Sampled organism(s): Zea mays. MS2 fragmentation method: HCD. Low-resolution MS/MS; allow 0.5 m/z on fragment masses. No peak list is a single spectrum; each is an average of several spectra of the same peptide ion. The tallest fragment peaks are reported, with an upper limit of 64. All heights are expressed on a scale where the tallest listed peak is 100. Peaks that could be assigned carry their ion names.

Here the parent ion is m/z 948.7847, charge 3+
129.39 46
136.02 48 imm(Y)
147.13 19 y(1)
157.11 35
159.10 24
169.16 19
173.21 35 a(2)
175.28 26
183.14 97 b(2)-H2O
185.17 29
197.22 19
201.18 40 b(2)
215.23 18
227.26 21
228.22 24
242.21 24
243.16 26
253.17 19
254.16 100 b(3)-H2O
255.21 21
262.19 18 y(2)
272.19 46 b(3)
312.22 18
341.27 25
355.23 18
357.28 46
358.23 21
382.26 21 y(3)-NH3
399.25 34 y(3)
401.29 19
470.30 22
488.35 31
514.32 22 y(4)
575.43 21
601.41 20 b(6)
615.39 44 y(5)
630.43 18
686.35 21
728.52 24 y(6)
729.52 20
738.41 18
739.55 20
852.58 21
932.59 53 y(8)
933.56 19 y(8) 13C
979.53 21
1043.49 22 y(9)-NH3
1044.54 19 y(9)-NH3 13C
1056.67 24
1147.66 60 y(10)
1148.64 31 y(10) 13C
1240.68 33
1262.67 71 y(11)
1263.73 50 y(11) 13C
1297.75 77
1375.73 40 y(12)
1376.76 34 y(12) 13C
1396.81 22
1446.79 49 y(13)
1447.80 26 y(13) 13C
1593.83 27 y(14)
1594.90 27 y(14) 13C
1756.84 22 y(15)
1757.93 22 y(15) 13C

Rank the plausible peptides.
#1 ISALSEMNLEYFAIDSQGFITDHDK | 0.99